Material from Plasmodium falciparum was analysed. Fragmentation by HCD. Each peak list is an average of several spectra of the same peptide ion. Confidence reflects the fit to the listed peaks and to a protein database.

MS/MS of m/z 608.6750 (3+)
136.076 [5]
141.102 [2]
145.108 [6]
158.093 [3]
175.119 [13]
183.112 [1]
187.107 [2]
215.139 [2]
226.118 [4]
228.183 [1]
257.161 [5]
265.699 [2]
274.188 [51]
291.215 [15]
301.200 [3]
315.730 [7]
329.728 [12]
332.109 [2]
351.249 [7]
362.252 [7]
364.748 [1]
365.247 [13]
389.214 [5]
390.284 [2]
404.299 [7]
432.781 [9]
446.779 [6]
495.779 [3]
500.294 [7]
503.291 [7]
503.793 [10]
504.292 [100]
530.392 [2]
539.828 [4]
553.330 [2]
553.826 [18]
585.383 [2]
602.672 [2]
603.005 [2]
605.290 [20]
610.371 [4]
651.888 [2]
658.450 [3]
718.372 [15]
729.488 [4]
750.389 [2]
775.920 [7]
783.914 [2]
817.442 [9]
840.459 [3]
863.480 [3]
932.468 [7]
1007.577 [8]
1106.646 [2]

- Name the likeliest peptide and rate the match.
  [iTRAQ4plex]-LK[iTRAQ4plex]QAYDVLTDDVR
Confidence in the match: 0.99
Other candidates: none

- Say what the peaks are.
  136.076: imm Y
145.108: intact tag
158.093: y1-NH3
175.119: y1
215.139: internal LT
257.161: y2-NH3
265.699: b2 2+
274.188: y2
329.728: b3 2+
332.109: internal TDD
365.247: b4 2+
389.214: y3
446.779: b5 2+
495.779: b6-NH3 2+
504.292: b6 2+
530.392: b2
553.826: b7 2+
602.672: prec-H2O 3+
603.005: prec-NH3 3+
605.290: y5
610.371: b8 2+
651.888: b9-H2O 2+
658.450: b3
718.372: y6
729.488: b4
775.920: b11 2+
783.914: y12 2+
817.442: y7
932.468: y8
1007.577: b6
1106.646: b7

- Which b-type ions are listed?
  b2, b3, b4, b5, b6, b7, b8 and b11.